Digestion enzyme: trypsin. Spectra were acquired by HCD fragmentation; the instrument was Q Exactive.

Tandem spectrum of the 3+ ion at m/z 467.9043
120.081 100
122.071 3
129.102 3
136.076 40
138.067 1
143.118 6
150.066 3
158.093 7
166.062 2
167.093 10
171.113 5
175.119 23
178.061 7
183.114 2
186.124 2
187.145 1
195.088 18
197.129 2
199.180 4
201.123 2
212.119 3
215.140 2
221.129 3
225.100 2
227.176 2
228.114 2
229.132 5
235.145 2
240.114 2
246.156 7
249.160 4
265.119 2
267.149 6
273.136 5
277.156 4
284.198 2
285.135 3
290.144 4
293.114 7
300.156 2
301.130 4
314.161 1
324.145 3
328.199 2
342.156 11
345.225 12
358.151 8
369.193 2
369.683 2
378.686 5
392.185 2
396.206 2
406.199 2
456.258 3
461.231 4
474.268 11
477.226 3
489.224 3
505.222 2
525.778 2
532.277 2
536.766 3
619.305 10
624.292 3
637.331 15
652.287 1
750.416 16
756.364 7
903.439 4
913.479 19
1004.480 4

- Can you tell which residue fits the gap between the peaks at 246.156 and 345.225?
  Observed difference: 99.069. Matching residue: valine (V). Residue mass: 99.068.

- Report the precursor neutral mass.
  The expression (m/z − 1.00728) × 3 evaluates to 1400.691 Da.

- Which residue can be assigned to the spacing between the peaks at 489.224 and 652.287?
  A residue mass of 163.063, that of tyrosine (Y), matches the observed gap of 163.063.

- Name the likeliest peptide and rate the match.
  FFGHYLYEVAR
Estimated confidence: 0.99

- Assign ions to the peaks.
  120.08 [imm(F)], 136.08 [imm(Y)], 143.12 [internal-VA-CO], 158.09 [y1-NH3], 167.09 [internal-GH-CO], 171.11 [internal-VA], 175.12 [y1], 195.09 [internal-GH], 229.13 [y2-NH3], 246.16 [y2], 249.16 [internal-YL-CO], 265.12 [internal-YE-CO], 267.15 [a2], 273.14 [internal-HY-CO], 277.16 [internal-YL], 293.11 [internal-YE], 300.16 [internal-EVA], 301.13 [internal-HY], 328.20 [y3-NH3], 342.16 [internal-FGH], 345.23 [y3], 358.15 [internal-GHY], 392.19 [internal-YEV], 406.20 [internal-LYE], 456.26 [y4-H2O], 461.23 [a4], 474.27 [y4], 489.22 [b4], 505.22 [internal-FGHY], 525.78 [y8²⁺], 619.31 [y10-NH3²⁺], 624.29 [a5], 637.33 [y5], 652.29 [b5], 750.42 [y6], 913.48 [y7]